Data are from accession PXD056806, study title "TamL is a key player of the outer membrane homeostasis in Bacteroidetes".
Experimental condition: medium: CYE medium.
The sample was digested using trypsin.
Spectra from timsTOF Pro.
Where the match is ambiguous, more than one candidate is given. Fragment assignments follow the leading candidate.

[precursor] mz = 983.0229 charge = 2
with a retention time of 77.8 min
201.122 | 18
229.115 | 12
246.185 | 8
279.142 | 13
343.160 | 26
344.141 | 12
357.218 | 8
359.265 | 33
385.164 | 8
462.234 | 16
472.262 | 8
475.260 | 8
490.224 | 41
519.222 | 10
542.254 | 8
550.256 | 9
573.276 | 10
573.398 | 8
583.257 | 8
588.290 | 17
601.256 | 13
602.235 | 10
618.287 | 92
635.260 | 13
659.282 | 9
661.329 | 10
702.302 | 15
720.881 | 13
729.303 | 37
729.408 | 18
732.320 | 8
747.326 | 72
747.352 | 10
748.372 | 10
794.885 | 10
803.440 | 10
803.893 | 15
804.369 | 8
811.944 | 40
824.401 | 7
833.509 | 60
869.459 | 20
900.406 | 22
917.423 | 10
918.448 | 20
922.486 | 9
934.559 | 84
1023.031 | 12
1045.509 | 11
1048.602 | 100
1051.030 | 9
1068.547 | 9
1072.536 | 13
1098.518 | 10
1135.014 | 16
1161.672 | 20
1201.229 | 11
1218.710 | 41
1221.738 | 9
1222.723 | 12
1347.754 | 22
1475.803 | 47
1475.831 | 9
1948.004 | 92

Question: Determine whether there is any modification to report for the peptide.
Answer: None to report.

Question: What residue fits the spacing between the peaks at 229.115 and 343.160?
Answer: The observed gap, 114.045, agrees with the residue mass of asparagine (N), 114.043.

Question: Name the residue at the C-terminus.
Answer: Residue: lysine (K).

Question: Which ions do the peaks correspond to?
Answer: a2 201.12, b2 229.12, y2 246.19, b3 343.16, y3 359.27, a4 462.23, b4 490.22, int. NFQE 519.22, y5 573.40, b5-NH3 601.26, b5 618.29, y13-H2O(2+) 729.41, b6 747.33, y14-NH3(2+) 803.44, y14(2+) 811.94, y7 833.51, b8-NH3 900.41, b8 917.42, y8 934.56, y9 1048.60, y10 1161.67, y11 1218.71, y12 1347.75, y13 1475.80

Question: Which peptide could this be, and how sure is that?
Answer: {"DLNFQEGLNTPYTLIVK": "99%"}